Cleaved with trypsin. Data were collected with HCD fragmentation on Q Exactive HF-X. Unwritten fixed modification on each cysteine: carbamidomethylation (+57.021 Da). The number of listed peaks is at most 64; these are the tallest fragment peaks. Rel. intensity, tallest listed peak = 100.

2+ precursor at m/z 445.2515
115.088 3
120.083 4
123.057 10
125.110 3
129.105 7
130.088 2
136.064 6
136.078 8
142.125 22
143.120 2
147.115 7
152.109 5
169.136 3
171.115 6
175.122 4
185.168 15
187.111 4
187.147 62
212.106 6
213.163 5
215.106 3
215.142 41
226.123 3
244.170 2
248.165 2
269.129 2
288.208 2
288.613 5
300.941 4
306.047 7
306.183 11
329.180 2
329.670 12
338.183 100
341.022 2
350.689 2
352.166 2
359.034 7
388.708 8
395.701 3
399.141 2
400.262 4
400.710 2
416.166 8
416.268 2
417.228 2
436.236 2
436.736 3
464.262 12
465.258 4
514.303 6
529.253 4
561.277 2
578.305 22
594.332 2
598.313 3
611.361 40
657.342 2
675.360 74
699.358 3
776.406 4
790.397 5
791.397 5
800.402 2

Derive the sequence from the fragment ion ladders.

The precursor at m/z 445.2515, charge 2+, has a neutral mass of 888.488 Da.

From the C-terminus, the y series, with water plus one proton (19.018) as its origin:
y1 147.115: +128.097 = K
y ion 464.262: +317.147 = an unassigned stretch
y ion 578.305: +114.043 = N
y ion 675.360: +97.055 = P
y ion 776.406: +101.046 = T
What is left from the last y ion to MH+: 113.09 = L/I

What the steps support is LTPN[gap 317.147]K; they leave the rest open. L stands for leucine or isoleucine, which have the same mass.

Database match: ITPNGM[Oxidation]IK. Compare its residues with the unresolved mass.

GM[Oxidation]I weighs 317.141, for the gap of 317.147.
Peptide mass: 888.474 Da (calculated).

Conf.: secure
Ion assignments:
- y1-H2O, 129.105
- y1-NH3, 130.088
- y1, 147.115
- a2, 187.147
- int PN, 212.106
- b2, 215.142
- int PNG, 269.129
- y6-CH4SO²⁺, 306.183
- y6-NH3²⁺, 329.670
- y6²⁺, 338.183
- y7²⁺, 388.708
- y4-CH4SO, 400.262
- int PNGM[Oxidation], 416.166
- p-NH3²⁺, 436.736
- y4, 464.262
- b5-H2O, 465.258
- y5-CH4SO, 514.303
- int PNGM[Oxidation]I, 529.253
- y5-NH3, 561.277
- y5, 578.305
- y6-CH4SO, 611.361
- y6, 675.360
- y7, 776.406